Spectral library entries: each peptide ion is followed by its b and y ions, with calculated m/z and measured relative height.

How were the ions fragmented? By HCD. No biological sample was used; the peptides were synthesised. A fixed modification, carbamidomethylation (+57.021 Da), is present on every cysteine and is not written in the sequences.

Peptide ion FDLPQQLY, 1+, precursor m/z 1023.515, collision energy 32
182.081	41	y1
263.103	33	b2
295.165	8	y2
376.187	23	b3
423.224	27	y3
473.239	11	b4
551.282	5	y4
601.298	17	b5
648.335	100	y5
729.357	49	b6
761.419	15	y6
842.441	15	b7

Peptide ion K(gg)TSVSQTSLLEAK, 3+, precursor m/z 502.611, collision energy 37
147.113	40	y1
218.150	100	y2
230.642	2	y4^2+
309.166	3	b5^2+
344.193	21	b2
347.193	47	y3
431.225	49	b3
460.277	82	y4
530.293	55	b4
573.361	45	y5
617.325	25	b5
660.393	72	y6
745.384	14	b6
761.440	47	y7
889.499	3	y8
976.531	3	y9

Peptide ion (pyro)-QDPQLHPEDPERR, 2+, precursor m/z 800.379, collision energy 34
175.119	39	y1
324.119	3	b3
331.220	13	y2
449.723	4	y7^2+
452.178	27	b4
518.252	8	y8^2+
557.315	77	y4
565.262	7	b5
574.794	4	y9^2+
638.823	1	y10^2+
672.342	5	y5
687.350	100	y11^2+
702.321	25	b6
799.373	1	b7
898.438	16	y7
928.416	2	b8
1035.497	3	y8
1043.443	23	b9
1269.538	2	b11
1425.639	2	b12

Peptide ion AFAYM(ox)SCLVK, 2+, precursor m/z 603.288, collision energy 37
147.113	22	y1
219.113	100	b2
246.181	17	y2
290.150	23	b3
359.265	11	y3
458.717	6	y7^2+
519.296	14	y4
606.328	43	y5
753.363	29	y6
916.427	18	y7
987.464	19	y8

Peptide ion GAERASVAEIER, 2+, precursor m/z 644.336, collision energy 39
129.066	19	b2
175.119	100	y1
258.108	6	b3
304.162	9	y2
371.696	2	b8^2+
414.210	17	b4
417.246	32	y3
436.217	2	b9^2+
485.247	3	b5
515.786	26	y9^2+
546.288	9	y4
572.279	5	b6
580.307	4	y10^2+
615.826	1	y11^2+
617.325	31	y5
671.347	15	b7
716.394	18	y6
742.384	24	b8
803.426	41	y7
871.427	75	b9
874.463	51	y8
984.511	10	b10
1113.553	15	b11

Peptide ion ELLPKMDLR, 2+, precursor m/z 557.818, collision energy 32
175.119	6	y1
243.134	58	b2
288.203	74	y2
331.686	4	y5^2+
356.218	3	b3
380.213	52	y6^2+
403.230	3	y3
436.755	16	y7^2+
493.297	2	y8^2+
534.270	12	y4
662.365	11	y5
759.418	100	y6
827.433	7	b7
872.502	10	y7

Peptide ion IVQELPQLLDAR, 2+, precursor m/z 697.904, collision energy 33
175.119	4	y1
213.160	11	b2
246.156	28	y2
341.218	14	b3
361.183	5	y3
406.735	10	y7^2+
463.277	2	y8^2+
470.261	21	b4
474.267	5	y4
587.351	5	y5
715.410	3	y6
812.462	100	y7
925.547	15	y8
1054.589	16	y9
1182.648	11	y10

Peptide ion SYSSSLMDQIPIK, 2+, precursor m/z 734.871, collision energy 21
147.113	19	y1
251.103	35	b2
338.135	15	b3
357.250	100	y3
425.167	3	b4
470.334	11	y4
566.308	4	y10^2+
598.392	5	y5
609.824	19	y11^2+
625.283	12	b6
713.419	27	y6
756.323	6	b7
844.460	53	y7
957.544	25	y8
999.409	11	b9
1044.576	22	y9
1112.493	27	b10
1131.608	24	y10
1218.640	48	y11

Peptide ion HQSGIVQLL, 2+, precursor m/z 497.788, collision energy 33
132.102	20	y1
245.186	25	y2
262.135	2	b5^2+
266.125	27	b2
311.669	12	b6^2+
353.157	3	b3
410.178	12	b4
523.262	100	b5
622.331	68	b6
750.389	72	b7
863.473	8	b8

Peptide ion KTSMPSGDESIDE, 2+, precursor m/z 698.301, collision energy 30
148.060	36	y1
230.150	3	b2
263.087	100	y2
317.182	3	b3
376.171	5	y3
448.222	38	b4
467.203	3	b9^2+
510.719	5	b10^2+
632.307	3	b6
689.329	15	b7
804.356	12	b8
933.398	19	b9
948.379	20	y9
1020.430	39	b10
1133.514	34	b11
1248.541	11	b12

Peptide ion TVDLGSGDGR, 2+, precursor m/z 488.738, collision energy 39
175.119	27	y1
201.123	52	b2
232.140	100	y2
316.150	33	b3
347.167	7	y3
404.189	7	y4
491.221	13	y5
548.242	56	y6
661.326	45	y7
776.353	68	y8

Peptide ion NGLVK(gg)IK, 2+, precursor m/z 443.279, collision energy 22
147.113	12	y1
172.072	26	b2
260.197	11	y2
285.156	49	b3
384.224	17	b4
386.258	13	y6^2+
502.335	36	y3
601.403	100	y4
714.487	16	y5
771.509	13	y6

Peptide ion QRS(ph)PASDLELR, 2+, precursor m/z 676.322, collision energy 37
175.119	50	y1
285.167	21	b2
288.203	90	y2
450.743	6	y8^2+
530.330	60	y4
645.357	7	y5
732.389	18	y6
803.426	15	y7
900.479	100	y8